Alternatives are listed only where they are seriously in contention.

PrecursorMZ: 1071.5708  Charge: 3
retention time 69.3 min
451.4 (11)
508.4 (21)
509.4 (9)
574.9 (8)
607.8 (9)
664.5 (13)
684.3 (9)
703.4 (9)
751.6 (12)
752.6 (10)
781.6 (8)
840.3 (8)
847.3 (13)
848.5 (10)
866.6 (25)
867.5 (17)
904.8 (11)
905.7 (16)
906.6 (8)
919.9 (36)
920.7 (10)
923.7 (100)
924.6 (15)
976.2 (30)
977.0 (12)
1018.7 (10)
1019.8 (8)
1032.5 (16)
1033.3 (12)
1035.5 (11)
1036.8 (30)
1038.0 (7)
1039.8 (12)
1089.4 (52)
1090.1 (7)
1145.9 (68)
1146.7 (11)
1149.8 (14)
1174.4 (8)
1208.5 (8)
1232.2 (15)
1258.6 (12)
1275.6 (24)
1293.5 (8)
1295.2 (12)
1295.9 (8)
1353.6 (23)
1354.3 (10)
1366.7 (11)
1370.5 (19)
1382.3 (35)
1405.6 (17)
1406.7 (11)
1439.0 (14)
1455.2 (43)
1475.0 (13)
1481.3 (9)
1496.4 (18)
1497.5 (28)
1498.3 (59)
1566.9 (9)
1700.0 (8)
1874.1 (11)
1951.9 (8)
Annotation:
451.4: y1+
508.4: y2+
664.5: y4+
751.6: y5+
866.6: y6+
923.7: y7+
1036.8: y8+
1149.8: y9+
904.8: y12++
1258.6: b10+
1405.6: b11+
703.4: b11++
919.9: b12++
976.2: b13++
1032.5: b14++
1089.4: b15++
1145.9: b16++
1275.6: b19++
1353.6: b21++
905.7: y7-H2O+
1018.7: y8-H2O+
509.4: y2+ M+1
924.6: y7+ M+1
1406.7: b11+ M+1
What it could be:
- (+42.01)-SSM(+15.99)NPEYDYLFK(+304.21)LLLIGDSGVGK(+304.21) 0.99
PTMs: acetylation on the N-terminus, oxidation on M3, an iTRAQ 8-plex tag on K12 and an iTRAQ 8-plex tag on K23 | Formula: C132[13C]14H230N32[15N]2O44S | Theoretical neutral mass: 3211.6936 Da | Precursor error: -1.0 ppm | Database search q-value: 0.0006 | Neutral mass: 3211.691 Da

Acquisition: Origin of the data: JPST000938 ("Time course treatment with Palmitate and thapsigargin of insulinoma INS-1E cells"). Taxon: Rattus rattus. Conditions of this sample: material: INS-1E insulinoma cells; strain: INS-1E. Proteolysis: trypsin. Fragment spectra were generated by CID and measured on LTQ Orbitrap Velos. Expect fragment mass errors of up to 0.5 m/z.